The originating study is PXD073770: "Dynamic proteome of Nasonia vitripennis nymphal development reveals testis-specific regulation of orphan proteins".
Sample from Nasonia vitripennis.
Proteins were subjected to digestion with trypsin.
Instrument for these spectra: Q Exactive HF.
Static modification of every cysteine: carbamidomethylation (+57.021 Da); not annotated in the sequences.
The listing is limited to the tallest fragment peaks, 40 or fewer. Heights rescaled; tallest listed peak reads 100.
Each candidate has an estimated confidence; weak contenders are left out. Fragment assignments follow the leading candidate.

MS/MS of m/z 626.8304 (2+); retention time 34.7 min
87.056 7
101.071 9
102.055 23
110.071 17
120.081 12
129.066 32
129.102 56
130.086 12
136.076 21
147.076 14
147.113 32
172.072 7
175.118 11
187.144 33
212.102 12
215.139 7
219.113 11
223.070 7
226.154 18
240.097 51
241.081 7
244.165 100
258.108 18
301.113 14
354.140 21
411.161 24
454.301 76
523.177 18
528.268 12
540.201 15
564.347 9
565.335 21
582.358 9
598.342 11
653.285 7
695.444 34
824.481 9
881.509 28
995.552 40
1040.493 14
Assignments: 147.113 is y1 +K, 244.165 is y2 +P, 454.301 is y4 +PL, 582.358 is y5 +Q, 695.444 is y6 +L, 824.481 is y7 +E, 881.509 is y8 +G, 995.552 is y9 +N, 258.108 is b2 +EQ, 129.102 is y1-H2O, 130.086 is y1-NH3, 226.154 is y2-H2O, 565.335 is y5-NH3, 240.097 is b2-H2O, 241.081 is b2-NH3, 354.140 is b3-H2O, 411.161 is b4-H2O, 540.201 is b5-H2O, 653.285 is b6-H2O, 102.055 is a1, 172.072 is int. NG, 301.113 is int. NGE, 87.056 is imm N, 101.071 is imm Q
Match: EQNGELQPLPK (99%)
Modified residues: none
Monoisotopic mass: 1251.6459 Da
Precursor error: +0.3 ppm
Matched intensity: 73%
Protein's organism: Nasonia vitripennis
Measured neutral mass: 1251.646 Da
Order not shown by the fragments: E1-Q2, P8-L9